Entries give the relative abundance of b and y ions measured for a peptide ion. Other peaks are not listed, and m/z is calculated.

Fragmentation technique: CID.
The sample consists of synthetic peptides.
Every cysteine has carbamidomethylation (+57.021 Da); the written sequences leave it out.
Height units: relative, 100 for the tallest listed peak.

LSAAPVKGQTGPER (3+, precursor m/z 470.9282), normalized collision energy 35
BEGIN PEAKS
201.123 18.0 (b2)
272.160 7.0 (b3)
280.145 1.0 (y5(2+))
343.198 30.0 (b4)
344.175 5.0 (y6(2+))
401.214 3.0 (y3)
426.751 3.0 (b9(2+))
436.733 2.0 (y8(2+))
440.250 1.0 (b5)
458.236 6.0 (y4)
486.267 2.0 (y9(2+))
505.785 2.0 (b11(2+))
534.793 100.0 (y10(2+))
559.283 3.0 (y5)
570.312 32.0 (y11(2+))
605.831 82.0 (y12(2+))
649.347 32.0 (y13(2+))
END PEAKS

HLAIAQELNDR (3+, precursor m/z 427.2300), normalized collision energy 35
BEGIN PEAKS
175.119 10.0 (y1)
251.150 30.0 (b2)
253.658 16.0 (b5(2+))
259.140 11.0 (y4(2+))
290.146 7.0 (y2)
317.687 57.0 (b6(2+))
322.187 3.0 (b3)
323.661 12.0 (y5(2+))
382.208 100.0 (b7(2+))
387.691 25.0 (y6(2+))
404.189 77.0 (y3)
435.271 33.0 (b4)
438.751 33.0 (b8(2+))
479.751 3.0 (y8(2+))
495.772 4.0 (b9(2+))
506.309 52.0 (b5)
517.273 71.0 (y4)
553.285 19.0 (b10(2+))
634.367 21.0 (b6)
646.315 62.0 (y5)
763.410 28.0 (b7)
END PEAKS

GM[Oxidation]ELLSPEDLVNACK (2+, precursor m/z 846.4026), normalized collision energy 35
BEGIN PEAKS
307.143 4.0 (y2)
334.107 5.0 (b3)
378.181 3.0 (y3)
447.191 10.0 (b4)
474.726 1.0 (y8(2+))
492.223 17.0 (y4)
560.275 29.0 (b5)
566.769 1.0 (y10(2+))
591.292 6.0 (y5)
647.307 30.0 (b6)
704.376 4.0 (y6)
744.360 6.0 (b7)
819.403 7.0 (y7)
873.402 2.0 (b8)
948.445 2.0 (y8)
988.429 3.0 (b9)
1045.498 95.0 (y9)
1101.513 4.0 (b10)
1132.530 100.0 (y10)
1200.582 14.0 (b11)
1245.614 24.0 (y11)
1314.625 4.0 (b12)
1358.698 5.0 (y12)
1385.662 4.0 (b13)
1487.741 2.0 (y13)
1545.692 4.0 (b14)
END PEAKS

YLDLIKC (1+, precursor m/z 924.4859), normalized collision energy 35
BEGIN PEAKS
277.155 8.0 (b2)
307.143 34.0 (y2)
392.182 80.0 (b3)
420.228 16.0 (y3)
505.266 100.0 (b4)
533.312 15.0 (y4)
618.350 77.0 (b5)
648.339 14.0 (y5)
746.445 6.0 (b6)
761.423 2.0 (y6)
END PEAKS

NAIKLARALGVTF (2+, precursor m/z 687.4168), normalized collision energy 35
BEGIN PEAKS
267.134 12.0 (y2)
299.171 17.0 (b3)
366.202 1.0 (y3)
417.745 1.0 (y8(2+))
423.224 4.0 (y4)
427.266 2.0 (b4)
476.309 4.0 (b9(2+))
504.819 6.0 (b10(2+))
536.308 4.0 (y5)
538.335 16.0 (y10(2+))
540.350 28.0 (b5)
554.353 38.0 (b11(2+))
594.877 28.0 (y11(2+))
604.877 100.0 (b12(2+))
607.345 3.0 (y6)
611.388 5.0 (b6)
630.395 7.0 (y12(2+))
763.446 6.0 (y7)
767.489 8.0 (b7)
834.483 24.0 (y8)
838.526 5.0 (b8)
947.567 30.0 (y9)
951.610 22.0 (b9)
1008.631 4.0 (b10)
1075.662 24.0 (y10)
1107.700 15.0 (b11)
1188.746 2.0 (y11)
1208.747 6.0 (b12)
END PEAKS

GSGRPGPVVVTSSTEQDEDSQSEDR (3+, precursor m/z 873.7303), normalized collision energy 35
BEGIN PEAKS
290.146 8.3 (y2)
354.693 5.6 (b8(2+))
358.183 8.3 (b4)
361.159 2.8 (y6(2+))
404.227 2.8 (b9(2+))
419.188 16.7 (y3)
453.761 8.3 (b10(2+))
483.194 2.8 (y8(2+))
504.285 19.4 (b11(2+))
506.221 72.2 (y4)
540.707 2.8 (y9(2+))
547.801 8.3 (b12(2+))
591.317 8.3 (b13(2+))
604.737 8.3 (y10(2+))
634.279 27.8 (y5)
641.841 25.0 (b14(2+))
669.258 11.1 (y11(2+))
706.362 55.6 (b15(2+))
708.379 16.7 (b8)
719.782 13.9 (y12(2+))
721.311 44.4 (y6)
763.298 11.1 (y13(2+))
770.392 80.6 (b16(2+))
806.814 19.4 (y14(2+))
807.447 47.2 (b9)
827.905 55.6 (b17(2+))
836.338 63.9 (y7)
857.338 100.0 (y15(2+))
892.427 30.6 (b18(2+))
906.516 41.7 (b10)
949.940 38.9 (b19(2+))
956.406 2.8 (y17(2+))
965.381 38.9 (y8)
993.456 19.4 (b20(2+))
1005.940 8.3 (y18(2+))
1007.563 11.1 (b11)
1054.467 2.8 (y19(2+))
1057.485 88.9 (b21(2+))
1080.408 66.7 (y9)
1082.977 2.8 (y20(2+))
1094.595 19.4 (b12)
1101.001 16.7 (b22(2+))
1131.504 8.3 (y21(2+))
1165.523 41.7 (b23(2+))
1181.627 5.6 (b13)
1208.466 38.9 (y10)
1209.554 36.1 (y22(2+))
1223.036 30.6 (b24(2+))
1282.675 11.1 (b14)
1337.509 13.9 (y11)
1411.718 5.6 (b15)
1438.556 16.7 (y12)
1525.589 5.6 (y13)
1612.620 5.6 (y14)
END PEAKS

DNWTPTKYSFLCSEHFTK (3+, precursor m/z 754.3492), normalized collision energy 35
BEGIN PEAKS
230.077 5.0 (b2)
248.160 4.0 (y2)
374.685 3.0 (y6(2+))
395.229 8.0 (y3)
416.156 8.0 (b3)
454.700 7.0 (y7(2+))
503.735 3.0 (b8(2+))
511.242 5.0 (y8(2+))
517.204 12.0 (b4)
532.288 8.0 (y4)
584.776 4.0 (y9(2+))
614.257 1.0 (b5)
620.785 2.0 (b10(2+))
628.292 2.0 (y10(2+))
661.330 12.0 (y5)
677.327 2.0 (b11(2+))
709.824 19.0 (y11(2+))
715.305 6.0 (b6)
748.362 9.0 (y6)
773.872 4.0 (y12(2+))
800.859 3.0 (b13(2+))
824.395 2.0 (y13(2+))
843.400 2.0 (b7)
865.380 2.0 (b14(2+))
872.922 100.0 (y14(2+))
908.393 30.0 (y7)
923.446 52.0 (y15(2+))
933.909 7.0 (b15(2+))
1006.463 2.0 (b8)
1007.444 17.0 (b16(2+))
1016.485 25.0 (y16(2+))
1021.477 10.0 (y8)
1057.967 19.0 (b17(2+))
1093.495 7.0 (b9)
1168.546 3.0 (y9)
1240.563 9.0 (b10)
1255.578 2.0 (y10)
1353.647 2.0 (b11)
1418.641 3.0 (y11)
1729.753 1.0 (b14)
END PEAKS

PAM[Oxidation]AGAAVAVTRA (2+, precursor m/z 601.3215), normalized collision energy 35
BEGIN PEAKS
246.156 8.0 (y2)
316.133 31.0 (b3)
347.204 32.0 (y3)
379.730 14.0 (y8(2+))
387.170 25.0 (b4)
444.191 13.0 (b5)
446.272 35.0 (y4)
515.228 31.0 (b6)
517.309 99.0 (y5)
552.795 12.0 (y12(2+))
556.798 100.0 (b12(2+))
586.265 41.0 (b7)
616.378 63.0 (y6)
685.334 30.0 (b8)
687.415 75.0 (y7)
756.371 24.0 (b9)
758.452 36.0 (y8)
815.473 85.0 (y9)
855.439 18.0 (b10)
886.510 59.0 (y10)
956.487 6.0 (b11)
1033.546 25.0 (y11)
1104.583 6.0 (y12)
END PEAKS